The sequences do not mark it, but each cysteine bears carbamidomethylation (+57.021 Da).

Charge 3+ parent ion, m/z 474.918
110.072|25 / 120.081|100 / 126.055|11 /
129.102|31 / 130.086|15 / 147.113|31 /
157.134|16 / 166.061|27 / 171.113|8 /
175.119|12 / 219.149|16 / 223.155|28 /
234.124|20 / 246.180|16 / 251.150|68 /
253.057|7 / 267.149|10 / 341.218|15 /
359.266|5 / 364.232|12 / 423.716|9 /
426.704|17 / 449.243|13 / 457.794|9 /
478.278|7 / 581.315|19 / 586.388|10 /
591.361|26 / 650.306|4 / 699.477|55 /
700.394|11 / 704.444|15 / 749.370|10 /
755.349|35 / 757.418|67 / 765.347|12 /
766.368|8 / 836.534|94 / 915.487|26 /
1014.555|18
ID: GGFFVGTPEKVER (90%)
Modified residues: none
Chemical formula: C65H99N17O19
Calculated mass: 1421.7303 Da
Intensity explained: 29%
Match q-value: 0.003
From protein: AB hydrolase-1 domain-containing protein (NEMVEDRAFT_v1g237970, A7RFZ6)
Position in protein: 421-433
Taxon: Nematostella vectensis
Observed mass: 1421.732 Da
Residues whose order the peaks leave open: G1-F3, G6-T7, P8-E12
Matched peaks:
imm. F: 120.081
y1: 175.119
a3: 234.124
y8-H2O(2+): 449.243
y10(2+): 581.315
y6: 757.418
y8: 915.487
y9: 1014.555

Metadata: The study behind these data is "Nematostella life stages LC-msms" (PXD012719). organism=Nematostella vectensis. Proteolysis was carried out with trypsin. Data acquired on Q Exactive. Fragment m/z values are singly charged equivalents where a charge could be assigned, and as recorded otherwise.